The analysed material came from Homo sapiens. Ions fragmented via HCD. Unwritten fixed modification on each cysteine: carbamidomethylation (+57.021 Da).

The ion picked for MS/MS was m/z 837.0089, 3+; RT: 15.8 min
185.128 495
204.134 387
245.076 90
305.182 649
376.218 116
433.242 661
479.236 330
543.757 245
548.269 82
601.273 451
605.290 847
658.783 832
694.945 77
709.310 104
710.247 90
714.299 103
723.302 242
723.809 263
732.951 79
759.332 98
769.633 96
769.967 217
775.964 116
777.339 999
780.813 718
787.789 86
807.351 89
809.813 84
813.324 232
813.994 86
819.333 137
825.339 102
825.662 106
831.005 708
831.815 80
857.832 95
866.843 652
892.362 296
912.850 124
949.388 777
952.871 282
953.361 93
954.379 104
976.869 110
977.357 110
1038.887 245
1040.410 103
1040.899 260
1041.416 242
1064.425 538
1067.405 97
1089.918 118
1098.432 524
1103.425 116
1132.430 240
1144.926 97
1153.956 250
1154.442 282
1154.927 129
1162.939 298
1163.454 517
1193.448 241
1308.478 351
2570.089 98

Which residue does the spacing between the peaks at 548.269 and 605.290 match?
They sit 57.021 apart, and that matches glycine (G) (residue mass 57.021).

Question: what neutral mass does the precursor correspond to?
2508.005 Da; that is (m/z − 1.00728) times 3.

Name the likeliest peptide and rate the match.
{"ALEDKERDEDDEDGDGDGDGATGK": "very high, 99%"}

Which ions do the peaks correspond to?
777.34 = y9; 605.29 = y7; 658.78 = b11 2+; 949.39 = y11; 780.81 = b13 2+; 831.01 = prec-H2O 3+; 433.24 = y5; 866.84 = b15 2+; 305.18 = y3; 1064.43 = y12; 1098.43 = y21 2+; 185.13 = b2; 601.27 = b10 2+; 204.13 = y2; 1308.48 = y14; 479.24 = b8 2+; 1162.94 = y22 2+; 892.36 = y10; 952.87 = b17 2+; 1154.44 = y22-NH3 2+; 723.81 = b12 2+ 13C; 1040.90 = y20 2+; 1153.96 = y22-H2O 2+; 543.76 = b9 2+; 1038.89 = b19 2+; 723.30 = b12 2+; 1193.45 = y13; 813.32 = y23 3+; 1089.92 = y21-NH3 2+; 376.22 = y4; 976.87 = y19 2+; 714.30 = b12-H2O 2+; 759.33 = y9-H2O; 1067.41 = b20 2+; 1144.93 = b22-NH3 2+; 857.83 = b15-H2O 2+; 245.08 = ED internal; 548.27 = y6